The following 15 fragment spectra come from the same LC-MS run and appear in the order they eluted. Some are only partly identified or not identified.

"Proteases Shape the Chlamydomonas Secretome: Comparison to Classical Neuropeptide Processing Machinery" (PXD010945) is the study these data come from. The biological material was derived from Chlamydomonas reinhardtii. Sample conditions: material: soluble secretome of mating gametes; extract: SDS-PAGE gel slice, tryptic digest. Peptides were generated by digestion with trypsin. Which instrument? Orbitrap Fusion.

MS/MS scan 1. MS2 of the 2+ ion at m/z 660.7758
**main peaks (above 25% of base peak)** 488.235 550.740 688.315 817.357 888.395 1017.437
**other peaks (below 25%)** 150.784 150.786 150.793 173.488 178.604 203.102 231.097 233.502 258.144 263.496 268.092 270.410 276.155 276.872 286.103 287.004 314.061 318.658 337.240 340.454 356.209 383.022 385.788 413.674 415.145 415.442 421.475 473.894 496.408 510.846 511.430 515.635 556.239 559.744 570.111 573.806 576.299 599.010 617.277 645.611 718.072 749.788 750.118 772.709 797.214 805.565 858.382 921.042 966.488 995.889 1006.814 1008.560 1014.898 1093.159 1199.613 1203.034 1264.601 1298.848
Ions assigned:
* 258.144 = y2-H2O
* 276.155 = y2
* 286.103 = b3-H2O
* 415.145 = b4-H2O
* 488.235 = y4
* 550.740 = y10-H2O^2
* 559.744 = y10^2
* 617.277 = y5
* 688.315 = y6
* 817.357 = y7
* 888.395 = y8
* 1017.437 = y9
Best candidate: DSTEAEAEPDEK - 99%
Elemental formula: C52H81N13O27
Explained intensity: 39%
Backbone bonds with an ion: 8 of 11
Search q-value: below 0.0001
Observed mass: 1319.537 Da

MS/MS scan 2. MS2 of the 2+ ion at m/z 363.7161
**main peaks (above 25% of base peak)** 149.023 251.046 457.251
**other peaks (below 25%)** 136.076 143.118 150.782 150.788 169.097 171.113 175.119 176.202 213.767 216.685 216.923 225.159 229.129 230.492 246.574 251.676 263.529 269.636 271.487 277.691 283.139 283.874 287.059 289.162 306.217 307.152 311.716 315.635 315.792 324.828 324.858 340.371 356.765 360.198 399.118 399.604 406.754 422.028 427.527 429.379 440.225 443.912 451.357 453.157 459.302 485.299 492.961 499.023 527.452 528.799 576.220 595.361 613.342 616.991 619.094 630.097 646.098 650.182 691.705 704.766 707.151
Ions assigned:
* 143.118 = a2
* 171.113 = b2
* 175.119 = y1
* 229.129 = y4^2
* 283.139 = internal PAN
* 289.162 = y2
* 360.198 = y3
* 440.225 = y4-NH3
* 457.251 = y4
* 613.342 = y6
Best candidate: LGVPANR - 99%
Elemental formula: C31H55N11O9
Explained intensity: 36%
Backbone bonds with an ion: 6 of 6
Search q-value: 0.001
Observed mass: 725.418 Da

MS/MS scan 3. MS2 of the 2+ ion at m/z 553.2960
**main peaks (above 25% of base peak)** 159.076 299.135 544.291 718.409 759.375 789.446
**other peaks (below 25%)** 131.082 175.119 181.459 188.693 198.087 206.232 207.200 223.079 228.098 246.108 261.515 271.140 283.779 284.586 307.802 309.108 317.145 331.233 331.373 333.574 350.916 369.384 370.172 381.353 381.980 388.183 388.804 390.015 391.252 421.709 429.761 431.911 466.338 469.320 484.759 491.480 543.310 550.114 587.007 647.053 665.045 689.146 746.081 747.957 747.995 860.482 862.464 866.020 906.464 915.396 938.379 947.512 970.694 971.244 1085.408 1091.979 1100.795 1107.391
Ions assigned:
* 131.082 = a2
* 159.076 = b2
* 228.098 = b3-H2O
* 246.108 = b3
* 299.135 = b4-H2O
* 317.145 = b4
* 331.233 = y3
* 370.172 = b5-H2O
* 388.183 = b5
* 544.291 = precursor-H2O^2
* 718.409 = y8
* 789.446 = y9
* 860.482 = y10
* 947.512 = y11
Best candidate: TGSAAGSTAAALK - 90%
Elemental formula: C45H80N14O18
Explained intensity: 39%
Backbone bonds with an ion: 5 of 12
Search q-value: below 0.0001
Observed mass: 1104.577 Da

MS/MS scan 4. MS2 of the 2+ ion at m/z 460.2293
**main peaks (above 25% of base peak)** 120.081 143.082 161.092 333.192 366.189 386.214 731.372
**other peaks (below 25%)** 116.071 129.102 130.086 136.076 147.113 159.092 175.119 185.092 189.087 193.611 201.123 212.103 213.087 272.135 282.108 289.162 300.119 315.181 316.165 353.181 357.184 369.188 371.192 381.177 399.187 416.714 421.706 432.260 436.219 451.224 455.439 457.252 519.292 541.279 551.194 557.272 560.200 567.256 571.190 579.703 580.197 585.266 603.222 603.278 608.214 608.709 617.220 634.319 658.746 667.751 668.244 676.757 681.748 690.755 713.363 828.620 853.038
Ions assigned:
* 129.102 = y1-H2O
* 130.086 = y1-NH3
* 147.113 = y1
* 159.092 = imm. W
* 161.092 = a2
* 185.092 = internal PD-CO
* 189.087 = b2
* 213.087 = internal PD
* 282.108 = internal PDS-H2O
* 300.119 = internal PDS
* 315.181 = y2-H2O
* 316.165 = y2-NH3
* 333.192 = y2
* 357.184 = y6-H2O^2
* 366.189 = y6^2
* 399.187 = internal PDSV
* 416.714 = y7^2
* 432.260 = y3
* 451.224 = precursor-H2O^2
* 519.292 = y4
* 585.266 = internal PDSVW
* 634.319 = y5
* 713.363 = y6-H2O
* 731.372 = y6
Best candidate: STPDSVWK - 99%
Elemental formula: C41H62N10O14
Explained intensity: 52%
Backbone bonds with an ion: 7 of 7
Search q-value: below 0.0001
Observed mass: 918.444 Da

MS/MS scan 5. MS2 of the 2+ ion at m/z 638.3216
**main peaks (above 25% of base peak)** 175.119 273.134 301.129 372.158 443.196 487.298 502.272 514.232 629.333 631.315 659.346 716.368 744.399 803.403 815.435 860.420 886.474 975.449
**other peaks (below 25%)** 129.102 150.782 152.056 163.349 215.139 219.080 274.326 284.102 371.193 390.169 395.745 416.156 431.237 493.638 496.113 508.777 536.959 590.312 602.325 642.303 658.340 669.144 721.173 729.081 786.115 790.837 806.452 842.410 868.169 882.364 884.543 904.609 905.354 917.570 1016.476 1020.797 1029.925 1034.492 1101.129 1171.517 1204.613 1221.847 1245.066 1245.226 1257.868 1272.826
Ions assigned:
* 175.119 = y1
* 215.139 = a2
* 371.193 = internal IEAG
* 372.158 = b3-H2O
* 390.169 = b3
* 431.237 = y4
* 443.196 = b4-H2O
* 502.272 = y5
* 514.232 = b5-H2O
* 631.315 = y6
* 744.399 = y7
* 815.435 = y8
* 886.474 = y9
* 1016.476 = y10-NH3
Best candidate: ELM[+15.9949]AAIEAGQAR - 99%
Elemental formula: C52H90N16O19S
Explained intensity: 36%
Backbone bonds with an ion: 7 of 11
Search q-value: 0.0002
Observed mass: 1274.629 Da

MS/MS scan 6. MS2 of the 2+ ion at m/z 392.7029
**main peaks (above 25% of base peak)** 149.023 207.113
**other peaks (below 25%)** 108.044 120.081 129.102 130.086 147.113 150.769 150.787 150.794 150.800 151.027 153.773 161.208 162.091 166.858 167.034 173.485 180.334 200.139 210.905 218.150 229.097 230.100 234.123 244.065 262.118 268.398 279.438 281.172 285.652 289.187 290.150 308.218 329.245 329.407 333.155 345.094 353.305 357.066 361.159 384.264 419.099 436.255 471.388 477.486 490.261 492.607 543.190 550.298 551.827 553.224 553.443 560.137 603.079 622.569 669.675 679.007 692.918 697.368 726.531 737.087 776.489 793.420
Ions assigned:
* 120.081 = imm. F
* 129.102 = y1-H2O
* 130.086 = y1-NH3
* 147.113 = y1
* 200.139 = y2-H2O
* 207.113 = a2
* 218.150 = y2
* 289.187 = y3
* 290.150 = internal FAA
* 333.155 = internal NFA
* 436.255 = y4
* 550.298 = y5
* 697.368 = y6
Best candidate: SFNFAAK - 99%
Elemental formula: C37H53N9O10
Explained intensity: 31%
Backbone bonds with an ion: 6 of 6
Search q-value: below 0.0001
Observed mass: 783.391 Da

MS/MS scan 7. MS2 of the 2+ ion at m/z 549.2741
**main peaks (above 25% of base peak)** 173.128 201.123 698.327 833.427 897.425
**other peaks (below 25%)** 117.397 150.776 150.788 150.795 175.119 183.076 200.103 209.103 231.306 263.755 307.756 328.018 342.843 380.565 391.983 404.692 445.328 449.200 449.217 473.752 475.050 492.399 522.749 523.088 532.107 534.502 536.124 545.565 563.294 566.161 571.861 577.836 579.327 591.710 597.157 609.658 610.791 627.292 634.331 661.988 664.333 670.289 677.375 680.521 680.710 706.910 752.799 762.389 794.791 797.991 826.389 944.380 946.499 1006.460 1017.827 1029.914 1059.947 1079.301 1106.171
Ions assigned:
* 173.128 = a2
* 175.119 = y1
* 201.123 = b2
* 404.692 = y7-H2O^2
* 449.217 = y8^2
* 563.294 = y5-CH4SO
* 627.292 = y5
* 634.331 = y6-CH4SO
* 698.327 = y6
* 762.389 = y7-CH4SO
* 826.389 = y7
* 833.427 = y8-CH4SO
* 897.425 = y8
Best candidate: SLAQAAM[+15.9949]FSR - 99%
Elemental formula: C46H76N14O15S
Explained intensity: 40%
Backbone bonds with an ion: 5 of 9
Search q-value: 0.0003
Observed mass: 1096.534 Da

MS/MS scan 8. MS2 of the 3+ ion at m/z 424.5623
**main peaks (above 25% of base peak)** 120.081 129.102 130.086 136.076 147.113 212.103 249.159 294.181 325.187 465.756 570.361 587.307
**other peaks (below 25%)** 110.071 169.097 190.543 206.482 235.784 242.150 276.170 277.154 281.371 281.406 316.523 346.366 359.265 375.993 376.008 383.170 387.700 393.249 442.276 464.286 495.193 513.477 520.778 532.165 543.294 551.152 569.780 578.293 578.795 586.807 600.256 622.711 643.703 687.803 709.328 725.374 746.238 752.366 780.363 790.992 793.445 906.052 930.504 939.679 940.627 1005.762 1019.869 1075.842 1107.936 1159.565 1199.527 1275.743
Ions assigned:
* 110.071 = imm. H
* 120.081 = imm. F
* 129.102 = y1-H2O
* 130.086 = y1-NH3
* 147.113 = y1
* 276.170 = y2-H2O
* 277.154 = y2-NH3
* 294.181 = y2
* 393.249 = y3
* 464.286 = y4
* 465.756 = y8^2
* 495.193 = internal NQHD
* 520.778 = y9-H2O^2
* 578.293 = y10-NH3^2
* 578.795 = y10-NH3^2 13C
* 586.807 = y10^2
* 793.445 = y7
* 930.504 = y8
Best candidate: VNQHDTLAVFK - 99%
Elemental formula: C57H90N16O17
Explained intensity: 35%
Backbone bonds with an ion: 7 of 10
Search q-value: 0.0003
Observed mass: 1270.665 Da

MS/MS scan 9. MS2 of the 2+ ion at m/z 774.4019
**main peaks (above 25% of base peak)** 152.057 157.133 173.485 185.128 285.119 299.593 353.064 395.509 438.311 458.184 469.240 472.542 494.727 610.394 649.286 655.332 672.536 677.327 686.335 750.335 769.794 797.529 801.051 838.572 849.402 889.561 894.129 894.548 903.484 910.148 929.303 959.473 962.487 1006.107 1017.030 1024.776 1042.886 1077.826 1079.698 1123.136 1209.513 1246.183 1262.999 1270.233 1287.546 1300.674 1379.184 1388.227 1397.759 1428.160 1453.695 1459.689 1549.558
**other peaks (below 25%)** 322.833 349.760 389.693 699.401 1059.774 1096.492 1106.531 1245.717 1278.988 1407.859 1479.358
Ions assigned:
* 157.133 = a2
* 185.128 = b2
* 649.286 = y5
* 686.335 = y6-CH4SO
* 699.401 = b8
* 750.335 = y6
* 849.402 = y7
* 962.487 = y8
Best candidate: LAVSGGTIVTPEM[+15.9949]EK - 90%
Elemental formula: C66H114N16O24S
Explained intensity: 21%
Backbone bonds with an ion: 5 of 14
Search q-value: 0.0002
Observed mass: 1546.789 Da

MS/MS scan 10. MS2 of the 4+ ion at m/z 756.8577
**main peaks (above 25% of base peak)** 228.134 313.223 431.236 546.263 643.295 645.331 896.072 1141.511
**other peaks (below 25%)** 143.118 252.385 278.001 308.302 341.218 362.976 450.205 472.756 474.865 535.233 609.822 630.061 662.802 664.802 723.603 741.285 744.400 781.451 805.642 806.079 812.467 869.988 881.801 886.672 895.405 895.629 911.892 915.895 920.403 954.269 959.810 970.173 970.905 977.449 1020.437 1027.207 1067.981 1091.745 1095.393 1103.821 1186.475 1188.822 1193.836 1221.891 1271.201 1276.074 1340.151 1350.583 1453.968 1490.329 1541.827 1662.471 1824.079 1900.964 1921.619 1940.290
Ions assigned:
* 143.118 = a2
* 228.134 = b3
* 313.223 = a4
* 341.218 = b4
* 431.236 = y4
* 546.263 = y5
* 645.331 = y6
* 744.400 = y7
* 895.405 = y27^3
* 1067.981 = b23-H2O^2
Best candidate: AVGLPSDADM[+15.9949]GNSEVGHNALGSGQVVDQGAR - 60%
Observed mass: 3023.402 Da

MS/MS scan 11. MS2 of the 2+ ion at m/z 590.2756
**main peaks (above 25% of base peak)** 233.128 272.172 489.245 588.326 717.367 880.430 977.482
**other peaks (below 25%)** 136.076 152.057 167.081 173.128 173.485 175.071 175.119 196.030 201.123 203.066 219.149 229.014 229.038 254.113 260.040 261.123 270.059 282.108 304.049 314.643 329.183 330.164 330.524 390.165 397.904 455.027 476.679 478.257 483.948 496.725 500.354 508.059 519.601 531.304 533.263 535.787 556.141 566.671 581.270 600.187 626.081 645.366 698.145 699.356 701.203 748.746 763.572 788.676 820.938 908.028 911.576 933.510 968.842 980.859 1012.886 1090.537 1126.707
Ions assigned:
* 136.076 = imm. Y
* 175.071 = a2
* 175.119 = y1
* 203.066 = b2
* 233.128 = internal PY-CO
* 261.123 = internal PY
* 282.108 = b3-H2O
* 390.165 = internal PYE
* 489.245 = y8^2
* 531.304 = y4
* 581.270 = precursor-H2O^2
* 588.326 = y5
* 699.356 = y6-H2O
* 717.367 = y6
* 880.430 = y7
* 977.482 = y8
Best candidate: DSPYEGGLWR - 99%
Elemental formula: C53H74N14O17
Explained intensity: 55%
Backbone bonds with an ion: 6 of 9
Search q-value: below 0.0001
Observed mass: 1178.537 Da

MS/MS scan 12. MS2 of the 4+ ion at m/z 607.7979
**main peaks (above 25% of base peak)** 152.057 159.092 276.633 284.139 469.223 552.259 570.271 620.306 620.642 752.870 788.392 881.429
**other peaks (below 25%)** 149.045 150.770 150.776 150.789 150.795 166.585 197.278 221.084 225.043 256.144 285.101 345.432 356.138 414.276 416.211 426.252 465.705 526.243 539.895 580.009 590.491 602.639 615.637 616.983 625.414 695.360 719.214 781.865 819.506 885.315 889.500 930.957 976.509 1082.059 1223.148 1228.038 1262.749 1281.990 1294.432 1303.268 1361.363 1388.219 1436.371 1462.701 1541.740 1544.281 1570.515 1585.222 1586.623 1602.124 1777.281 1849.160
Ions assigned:
* 159.092 = imm. W
* 276.633 = b5-H2O^2
* 285.101 = b2
* 356.138 = b3
* 469.223 = b4
* 552.259 = b5-H2O
* 570.271 = b5
* 620.306 = y15^3
* 695.360 = y11^2
* 752.870 = y12^2
* 788.392 = y13^2
* 881.429 = y14^2
* 889.500 = y7
Best candidate: HM[+15.9949]ALTPWADEEEIEEEVKKK - 90%
Elemental formula: C106H166N26O37S
Explained intensity: 36%
Backbone bonds with an ion: 9 of 19
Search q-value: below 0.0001
Observed mass: 2427.162 Da

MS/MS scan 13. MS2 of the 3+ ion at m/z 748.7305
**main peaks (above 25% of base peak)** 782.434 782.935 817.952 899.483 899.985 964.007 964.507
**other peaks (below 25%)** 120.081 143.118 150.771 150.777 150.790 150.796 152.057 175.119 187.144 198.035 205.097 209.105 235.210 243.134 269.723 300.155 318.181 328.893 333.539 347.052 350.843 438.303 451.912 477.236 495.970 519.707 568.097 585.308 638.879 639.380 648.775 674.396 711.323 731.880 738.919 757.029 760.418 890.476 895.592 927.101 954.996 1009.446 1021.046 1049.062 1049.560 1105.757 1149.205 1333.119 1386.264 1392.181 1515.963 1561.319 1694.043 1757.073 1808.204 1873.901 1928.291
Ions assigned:
* 120.081 = imm. F
* 175.119 = y1
* 205.097 = b2
* 300.155 = internal GLE
* 318.181 = b3
* 477.236 = internal LEYA
* 638.879 = y11^2
* 639.380 = y11^2 13C
* 674.396 = y12^2
* 738.919 = y13^2
* 782.434 = y14^2
* 782.935 = y14^2 13C
* 817.952 = y15^2
* 890.476 = y16-H2O^2
* 899.483 = y16^2
* 899.985 = y16^2 13C
* 954.996 = y17-H2O^2
* 964.007 = y17^2
* 964.507 = y17^2 13C
* 1049.062 = y19^2
* 1049.560 = y19^2 13C
Best candidate: FGLEYASEAGTLERPVIVHR - 99%
Elemental formula: C101H158N28O30
Explained intensity: 65%
Backbone bonds with an ion: 10 of 19
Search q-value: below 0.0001
Observed mass: 2243.170 Da

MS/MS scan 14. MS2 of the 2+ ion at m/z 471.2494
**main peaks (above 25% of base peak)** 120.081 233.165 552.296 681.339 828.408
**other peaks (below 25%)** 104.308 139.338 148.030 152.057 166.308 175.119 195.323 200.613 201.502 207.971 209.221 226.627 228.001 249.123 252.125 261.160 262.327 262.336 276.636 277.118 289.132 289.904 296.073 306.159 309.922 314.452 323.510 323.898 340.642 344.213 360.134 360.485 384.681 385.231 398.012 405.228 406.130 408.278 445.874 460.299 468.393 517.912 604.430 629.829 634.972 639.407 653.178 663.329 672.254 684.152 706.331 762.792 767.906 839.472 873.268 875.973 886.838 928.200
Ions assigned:
* 120.081 = imm. F
* 175.119 = y1
* 233.165 = a2
* 249.123 = internal FE-CO
* 261.160 = b2
* 277.118 = internal FE
* 289.132 = y2-NH3
* 306.159 = y2
* 405.228 = y3
* 552.296 = y4
* 663.329 = y5-H2O
* 681.339 = y5
* 828.408 = y6
Best candidate: LFEFVMR - 99%
Elemental formula: C45H68N10O10S
Explained intensity: 55%
Backbone bonds with an ion: 6 of 6
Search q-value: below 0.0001
Observed mass: 940.484 Da

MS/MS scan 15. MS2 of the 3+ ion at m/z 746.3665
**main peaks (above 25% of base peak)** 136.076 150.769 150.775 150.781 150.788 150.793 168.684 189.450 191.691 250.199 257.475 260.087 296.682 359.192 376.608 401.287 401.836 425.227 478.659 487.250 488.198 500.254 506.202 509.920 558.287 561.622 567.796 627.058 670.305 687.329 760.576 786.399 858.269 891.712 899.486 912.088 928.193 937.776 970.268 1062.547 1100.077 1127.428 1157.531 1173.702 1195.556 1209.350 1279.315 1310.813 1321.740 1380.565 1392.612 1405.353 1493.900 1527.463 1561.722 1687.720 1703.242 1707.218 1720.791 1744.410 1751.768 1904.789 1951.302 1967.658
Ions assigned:
* 136.076 = imm. Y
* 260.087 = b3
* 359.192 = y3
* 487.250 = y5
* 488.198 = b5
* 558.287 = y6
* 670.305 = b7-H2O
* 687.329 = y7
* 786.399 = y8
* 899.486 = y9
* 1062.547 = y10
* 1157.531 = b12-H2O
Best candidate: SGDIDTVADTLSYLVEAGAPDK - 90%
Elemental formula: C96H153N23O38
Explained intensity: 31%
Backbone bonds with an ion: 9 of 21
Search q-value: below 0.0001
Observed mass: 2236.078 Da